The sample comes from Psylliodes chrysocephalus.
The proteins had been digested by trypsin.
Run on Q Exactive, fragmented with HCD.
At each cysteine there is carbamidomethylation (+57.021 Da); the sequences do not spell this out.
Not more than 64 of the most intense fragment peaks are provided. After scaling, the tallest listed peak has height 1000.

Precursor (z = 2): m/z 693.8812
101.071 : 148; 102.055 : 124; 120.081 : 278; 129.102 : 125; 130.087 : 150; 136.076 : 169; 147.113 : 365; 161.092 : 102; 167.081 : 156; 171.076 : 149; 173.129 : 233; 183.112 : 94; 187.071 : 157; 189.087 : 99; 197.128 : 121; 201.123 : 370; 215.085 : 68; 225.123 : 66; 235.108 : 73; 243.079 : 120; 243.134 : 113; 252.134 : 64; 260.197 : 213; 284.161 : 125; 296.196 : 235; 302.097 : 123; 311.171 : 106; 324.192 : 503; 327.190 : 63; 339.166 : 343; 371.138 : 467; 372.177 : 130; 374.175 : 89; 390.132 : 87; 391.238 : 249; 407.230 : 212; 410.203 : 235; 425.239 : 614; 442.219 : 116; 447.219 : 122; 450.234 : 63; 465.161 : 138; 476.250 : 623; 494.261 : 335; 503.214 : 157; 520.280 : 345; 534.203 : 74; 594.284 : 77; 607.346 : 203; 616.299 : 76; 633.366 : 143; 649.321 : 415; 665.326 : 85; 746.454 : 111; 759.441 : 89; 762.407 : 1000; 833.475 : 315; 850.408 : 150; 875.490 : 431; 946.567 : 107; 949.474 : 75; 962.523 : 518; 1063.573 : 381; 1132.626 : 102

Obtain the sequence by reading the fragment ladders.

With m/z 693.8812 and charge 2+, the precursor has a neutral mass of 1385.748 Da.

y-ion ladder, read starting at the C-terminus, from H2O plus a proton (19.018):
y1 147.113: +128.095 = K
y2 260.197: +113.084 = L/I
y3 391.238: +131.041 = M
y4 520.280: +129.042 = E
y5 649.321: +129.041 = E
y6 762.407: +113.086 = L/I
y7 875.490: +113.083 = L/I
y8 962.523: +87.033 = S
y9 1063.573: +101.050 = T
What is left from the last y ion to MH+: 323.18 = a stretch that the mass alone does not identify

b series (read from the N-terminus; start 1.007, a proton):
b(n) 225.123: +224.116 = a stretch that the mass alone does not identify
b(n) 324.192: +99.069 = V
b(n) 425.239: +101.047 = T

What the steps support is [gap 224.116]VTSLLEEMLK; they leave the rest open. Leu and Ile weigh the same, so both are written L.

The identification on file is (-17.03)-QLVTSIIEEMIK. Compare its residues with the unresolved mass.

- (-17.03)-QL: calculated 224.116, observed 224.116
Its calculated mass is 1385.748 Da, and the precursor gives 1385.748.

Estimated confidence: very high, 99%
Fragment annotation:
ion	m/z
immonium Q	101.071
immonium E	102.055
y1-H2O	129.102
y1-NH3	130.087
y1	147.113
internal TS-CO	161.092
internal TS-H2O	171.076
internal VT-CO	173.129
internal VT-H2O	183.112
internal TS	189.087
a2	197.128
internal VT	201.123
b2	225.123
internal IE	243.134
y2	260.197
a3	296.196
b3	324.192
internal IEE	372.177
internal EMI	374.175
internal EEM	390.132
y3	391.238
b4-H2O	407.230
b4	425.239
b5-H2O	494.261
internal IEEM	503.214
y4	520.280
b6-H2O	607.346
y5	649.321
y6	762.407
y7	875.490
y8	962.523
y9	1063.573